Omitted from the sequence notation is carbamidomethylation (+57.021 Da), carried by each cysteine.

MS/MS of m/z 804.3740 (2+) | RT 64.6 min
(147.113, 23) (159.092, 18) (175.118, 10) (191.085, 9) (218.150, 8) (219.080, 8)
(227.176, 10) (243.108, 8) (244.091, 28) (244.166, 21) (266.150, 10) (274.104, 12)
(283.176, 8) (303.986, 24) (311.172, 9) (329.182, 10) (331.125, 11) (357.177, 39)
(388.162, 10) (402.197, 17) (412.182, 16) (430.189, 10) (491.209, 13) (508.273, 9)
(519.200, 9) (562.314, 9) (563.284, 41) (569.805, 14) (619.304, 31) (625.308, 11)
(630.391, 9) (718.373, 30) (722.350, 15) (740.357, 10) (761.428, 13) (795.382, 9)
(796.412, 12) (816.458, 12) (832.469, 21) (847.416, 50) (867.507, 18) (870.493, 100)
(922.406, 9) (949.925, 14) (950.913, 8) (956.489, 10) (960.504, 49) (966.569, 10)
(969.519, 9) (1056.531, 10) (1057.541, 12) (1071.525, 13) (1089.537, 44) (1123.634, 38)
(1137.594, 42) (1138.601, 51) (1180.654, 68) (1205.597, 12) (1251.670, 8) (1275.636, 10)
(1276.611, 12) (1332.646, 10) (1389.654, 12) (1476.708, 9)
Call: MSGGWELEVNGTEAK
Posterior probability: 0.99
PTMs: none
Molecular formula: C68H106N18O25S
Calculated monoisotopic mass: 1606.7297 Da
Error: +2.3 ppm
Cleavages seen: 11 of 14
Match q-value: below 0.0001
Protein match: Complement component 1 Q subcomponent-binding protein, mitochondrial (C1QBP, Q3T0B6)
Position in protein: 102-116
Taxon: Bos taurus
Stretches of unproven order: N10-E13
Annotated peaks: y1 (147.113) | imm W (159.092) | a2 (191.085) | y2 (218.150) | b2 (219.080) | y3-H2O (329.182) | internal SGGW (388.162) | a5 (491.209) | b5 (519.200) | y6 (619.304) | y7 (718.373) | y8 (847.416) | y9 (960.504) | y10-H2O (1071.525) | y10 (1089.537) | y11 (1275.636) | y12 (1332.646) | y13 (1389.654) | y14 (1476.708)

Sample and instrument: Biological source: Bos taurus. Sample details: material: testes parenchyma. The digestion used trypsin. These are HCD spectra acquired on Q Exactive.